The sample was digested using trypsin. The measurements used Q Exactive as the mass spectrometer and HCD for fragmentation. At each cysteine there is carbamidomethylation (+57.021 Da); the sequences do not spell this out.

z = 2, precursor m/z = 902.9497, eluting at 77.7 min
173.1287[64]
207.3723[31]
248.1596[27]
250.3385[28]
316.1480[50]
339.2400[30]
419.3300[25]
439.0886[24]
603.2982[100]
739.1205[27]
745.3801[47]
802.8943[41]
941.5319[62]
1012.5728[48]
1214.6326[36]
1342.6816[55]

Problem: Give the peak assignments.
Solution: y2 +TK = 248.16, y5 +PEE = 603.30, y8 +PLK = 941.53, y9 +A = 1012.57, y11 +SD = 1214.63, y13 +GA = 1342.68, y14^2 +F = 745.38, y15^2 +D = 802.89, b3 +TVD = 316.15, a2 = 173.13, PLK internal = 339.24

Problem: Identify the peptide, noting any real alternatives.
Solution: {"TVDFGASDAPLKPEETK": 0.99}

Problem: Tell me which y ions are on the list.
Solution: y2, y5, y8, y9, y11, y13, y14 and y15.